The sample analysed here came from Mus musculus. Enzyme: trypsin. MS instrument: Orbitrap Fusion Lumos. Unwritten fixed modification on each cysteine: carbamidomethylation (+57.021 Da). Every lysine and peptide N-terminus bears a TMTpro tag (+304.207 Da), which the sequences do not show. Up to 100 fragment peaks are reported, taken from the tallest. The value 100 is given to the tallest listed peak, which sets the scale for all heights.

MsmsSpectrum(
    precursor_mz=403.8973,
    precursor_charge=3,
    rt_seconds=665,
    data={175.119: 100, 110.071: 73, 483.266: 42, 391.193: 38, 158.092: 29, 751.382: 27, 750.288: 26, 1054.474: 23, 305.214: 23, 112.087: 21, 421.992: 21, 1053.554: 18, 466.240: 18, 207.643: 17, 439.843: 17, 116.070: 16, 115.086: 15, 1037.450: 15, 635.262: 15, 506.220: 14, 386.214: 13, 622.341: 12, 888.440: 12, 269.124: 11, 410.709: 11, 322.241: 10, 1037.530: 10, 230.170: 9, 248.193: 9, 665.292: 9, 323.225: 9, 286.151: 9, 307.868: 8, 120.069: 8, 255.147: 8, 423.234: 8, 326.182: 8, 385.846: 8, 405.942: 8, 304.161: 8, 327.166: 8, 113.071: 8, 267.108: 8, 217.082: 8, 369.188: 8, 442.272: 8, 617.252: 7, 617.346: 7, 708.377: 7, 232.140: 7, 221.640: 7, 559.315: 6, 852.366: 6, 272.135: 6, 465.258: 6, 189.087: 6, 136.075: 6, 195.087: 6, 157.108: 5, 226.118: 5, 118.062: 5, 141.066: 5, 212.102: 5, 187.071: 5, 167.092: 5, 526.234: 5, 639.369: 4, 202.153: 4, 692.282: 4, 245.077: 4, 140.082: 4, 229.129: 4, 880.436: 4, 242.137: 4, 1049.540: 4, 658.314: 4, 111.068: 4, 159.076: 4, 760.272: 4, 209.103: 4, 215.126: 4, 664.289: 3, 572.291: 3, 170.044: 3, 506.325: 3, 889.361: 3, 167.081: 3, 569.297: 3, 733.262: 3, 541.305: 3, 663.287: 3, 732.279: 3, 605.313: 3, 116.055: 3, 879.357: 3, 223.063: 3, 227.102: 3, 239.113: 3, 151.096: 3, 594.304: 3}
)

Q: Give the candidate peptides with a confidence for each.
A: HERPPNR
Confidence: very likely
Lower-ranked matches: none

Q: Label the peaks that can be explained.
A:
m/z 175.119: y1
m/z 386.214: y3
m/z 483.266: y4
m/z 242.137: y4++
m/z 639.369: y5
m/z 442.272: b1
m/z 221.640: b1++
m/z 157.108: y1-H2O
m/z 158.092: y1-NH3
m/z 272.135: y2-NH3
m/z 369.188: y3-NH3
m/z 465.258: y4-H2O
m/z 466.240: y4-NH3
m/z 622.341: y5-NH3
m/z 751.382: y6-NH3
m/z 110.071: immonium H
m/z 112.087: immonium R-NH3
m/z 305.214: intact tag
Probable second peptide in the scan: RDEDSER, charge 3, m/z 404.20; its peaks: y2 304.161, y3 391.193, y4 506.220, y5 635.262, y6 750.288